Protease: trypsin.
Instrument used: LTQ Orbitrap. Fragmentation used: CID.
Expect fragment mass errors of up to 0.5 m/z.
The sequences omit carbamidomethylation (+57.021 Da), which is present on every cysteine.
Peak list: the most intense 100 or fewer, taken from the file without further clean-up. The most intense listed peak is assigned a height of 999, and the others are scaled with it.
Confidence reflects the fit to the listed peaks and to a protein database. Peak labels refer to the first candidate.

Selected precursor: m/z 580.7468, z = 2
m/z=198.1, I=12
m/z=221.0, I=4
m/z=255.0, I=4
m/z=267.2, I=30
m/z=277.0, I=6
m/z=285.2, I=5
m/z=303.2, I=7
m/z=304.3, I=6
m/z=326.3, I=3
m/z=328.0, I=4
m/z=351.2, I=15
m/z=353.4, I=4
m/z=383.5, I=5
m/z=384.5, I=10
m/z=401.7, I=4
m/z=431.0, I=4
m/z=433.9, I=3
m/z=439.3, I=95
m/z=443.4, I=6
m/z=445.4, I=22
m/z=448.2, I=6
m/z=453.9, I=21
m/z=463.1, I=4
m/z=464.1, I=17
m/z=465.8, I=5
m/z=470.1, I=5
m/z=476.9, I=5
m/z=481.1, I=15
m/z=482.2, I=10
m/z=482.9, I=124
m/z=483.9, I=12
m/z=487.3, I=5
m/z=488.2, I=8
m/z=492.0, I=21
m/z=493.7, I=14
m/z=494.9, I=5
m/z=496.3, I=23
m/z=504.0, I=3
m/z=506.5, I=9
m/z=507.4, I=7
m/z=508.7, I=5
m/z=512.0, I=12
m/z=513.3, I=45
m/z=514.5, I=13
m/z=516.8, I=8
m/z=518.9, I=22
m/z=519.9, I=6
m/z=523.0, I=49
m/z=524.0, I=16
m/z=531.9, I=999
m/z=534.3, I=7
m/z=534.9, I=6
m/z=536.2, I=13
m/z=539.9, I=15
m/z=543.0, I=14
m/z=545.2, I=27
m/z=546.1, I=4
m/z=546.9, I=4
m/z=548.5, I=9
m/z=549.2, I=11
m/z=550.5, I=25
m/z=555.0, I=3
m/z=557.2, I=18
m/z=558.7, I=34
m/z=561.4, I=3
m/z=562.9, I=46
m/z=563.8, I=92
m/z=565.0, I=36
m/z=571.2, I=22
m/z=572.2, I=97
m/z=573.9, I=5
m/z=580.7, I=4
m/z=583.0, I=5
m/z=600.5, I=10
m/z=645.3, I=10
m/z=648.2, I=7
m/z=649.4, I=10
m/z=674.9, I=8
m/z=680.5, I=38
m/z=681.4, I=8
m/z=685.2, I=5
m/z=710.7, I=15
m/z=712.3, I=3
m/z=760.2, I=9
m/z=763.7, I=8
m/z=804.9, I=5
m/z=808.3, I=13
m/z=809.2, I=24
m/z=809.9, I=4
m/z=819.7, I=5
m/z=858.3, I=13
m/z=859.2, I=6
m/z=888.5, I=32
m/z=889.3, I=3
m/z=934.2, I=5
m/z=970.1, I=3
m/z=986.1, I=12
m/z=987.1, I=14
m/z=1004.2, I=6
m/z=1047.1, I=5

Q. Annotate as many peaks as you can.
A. 513.3 (y4); 680.5 (y5 +S[Phospho]); 545.2 (y8 2+ +NS[Phospho]K); 439.3 (y7-H3PO4 2+); 888.5 (b8-H3PO4); 531.9 (p-H3PO4 2+); 681.4 (y5 iso1); 889.3 (b8-H3PO4 iso1)

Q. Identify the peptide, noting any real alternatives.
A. ANS[Phospho]KS[Phospho]PLQR, confident, 99%

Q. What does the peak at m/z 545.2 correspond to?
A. You are looking at y8 2+ at m/z 545.2, which corresponds to the last 8 residues (NSKSPLQR), charge 2+.

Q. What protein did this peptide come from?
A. CBY1-interacting BAR domain-containing protein 1 (Cibar1, Q8BP22), residues 239 to 247.

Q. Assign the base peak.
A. Assignment for m/z 531.9: p-H3PO4 2+, i.e. the whole peptide after loss of phosphoric acid.